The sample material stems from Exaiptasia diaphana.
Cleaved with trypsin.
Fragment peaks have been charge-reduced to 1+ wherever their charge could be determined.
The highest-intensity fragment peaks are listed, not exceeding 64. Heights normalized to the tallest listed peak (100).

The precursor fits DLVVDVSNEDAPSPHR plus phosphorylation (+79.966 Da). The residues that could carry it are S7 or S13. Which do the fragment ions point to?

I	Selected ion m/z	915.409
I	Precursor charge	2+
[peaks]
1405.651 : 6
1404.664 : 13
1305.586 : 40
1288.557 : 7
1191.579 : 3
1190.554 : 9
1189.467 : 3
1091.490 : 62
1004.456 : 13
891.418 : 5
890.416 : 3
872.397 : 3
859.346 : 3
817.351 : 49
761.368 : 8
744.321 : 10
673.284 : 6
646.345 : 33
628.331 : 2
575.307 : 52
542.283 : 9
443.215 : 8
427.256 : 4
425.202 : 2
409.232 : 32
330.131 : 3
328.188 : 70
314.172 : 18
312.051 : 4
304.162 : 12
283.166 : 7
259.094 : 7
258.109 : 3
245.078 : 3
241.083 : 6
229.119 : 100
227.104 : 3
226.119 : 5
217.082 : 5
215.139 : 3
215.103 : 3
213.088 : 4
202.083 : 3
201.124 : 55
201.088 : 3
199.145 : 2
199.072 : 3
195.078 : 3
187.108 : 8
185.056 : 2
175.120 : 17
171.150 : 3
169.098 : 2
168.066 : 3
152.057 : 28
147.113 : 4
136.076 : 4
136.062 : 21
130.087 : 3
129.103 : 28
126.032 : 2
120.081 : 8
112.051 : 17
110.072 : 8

Checked against y5 at 673.284, y6 at 744.321 and y7 at 859.346: S13 fits, no fit for S7. So it is S13: DLVVDVSNEDAPS[Phospho]PHR.

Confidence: 99%
Peak assignments: y1 at 175.120 | y3 at 409.232 | y5 at 673.284 | y6 at 744.321 | y7 at 859.346 | y10 at 1189.467 | b2 at 229.119 | b3 at 328.188 | b4 at 427.256 | b5 at 542.283 | y5-H3PO4 at 575.307 | y6-H3PO4 at 646.345 | y7-H3PO4 at 761.368 | y8-H3PO4 at 890.416 | y9-H3PO4 at 1004.456 | y10-H3PO4 at 1091.490 | y11-H3PO4 at 1190.554 | y12-H3PO4 at 1305.586 | y13-H3PO4 at 1404.664 | a2 at 201.124 | internal-AP at 169.098 | internal-VV-CO at 171.150 | internal-VS at 187.108 | internal-VV at 199.145 | internal-SN at 202.083 | internal-VD at 215.103 | internal-ED-CO at 217.082 | internal-ED at 245.078 | internal-VVD at 314.172 | imm H at 110.072 | y13-H3PO4 M+1 at 1405.651